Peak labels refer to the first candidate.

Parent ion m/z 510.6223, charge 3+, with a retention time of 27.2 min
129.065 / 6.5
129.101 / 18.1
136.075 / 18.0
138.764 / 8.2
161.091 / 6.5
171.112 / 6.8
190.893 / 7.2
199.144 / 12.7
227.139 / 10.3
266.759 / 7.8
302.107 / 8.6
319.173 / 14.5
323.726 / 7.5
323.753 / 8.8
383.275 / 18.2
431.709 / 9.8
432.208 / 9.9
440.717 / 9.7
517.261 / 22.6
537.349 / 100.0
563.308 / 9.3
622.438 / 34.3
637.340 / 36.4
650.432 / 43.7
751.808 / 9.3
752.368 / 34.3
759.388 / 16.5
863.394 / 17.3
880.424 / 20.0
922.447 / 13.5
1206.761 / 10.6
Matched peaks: [(537.349, "b5"), (650.432, "b6"), (637.340, "y5"), (622.438, "a6"), (752.368, "y6"), (517.261, "y9-NH3^2"), (880.424, "y7"), (383.275, "b3"), (129.101, "y1-H2O"), (136.075, "imm Y"), (863.394, "y7-NH3"), (319.173, "y5^2"), (432.208, "y7-H2O^2 iso1"), (431.709, "y7-H2O^2"), (440.717, "y7^2"), (171.112, "internal-GI")]
Putative IDs:
1) RLLPGIQDGYNRK (90%)
Elemental formula: C67H112N22O19; Precursor mass error: -1.5 ppm; Intensity explained: 74%; Cleavages seen: 5 of 12; From protein: Beta-glucuronidase (Fjoh_4198, A5FC62); Position in protein: 560-572; Taxon: Flavobacterium johnsoniae; Residues the ladder does not order: R1-L3, P4-G5, G9-K13

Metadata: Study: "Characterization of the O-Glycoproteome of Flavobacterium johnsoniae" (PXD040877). Sample organism: Flavobacterium johnsoniae UW101. The study characterises the O-glycoproteome of the gliding Bacteroidota bacterium Flavobacterium johnsoniae, identifying glycosylation sites and the major glycan structure. Cells were fractionated into membrane (cell envelope), soluble and culture fluid fractions. Each fraction was separated by SDS-PAGE into 12 bands and analysed. Conditions of this sample: strain: UW101; extract: SDS-PAGE gel bands, trypsin digest. Protease used: trypsin. The measurements were made on Orbitrap Fusion Lumos.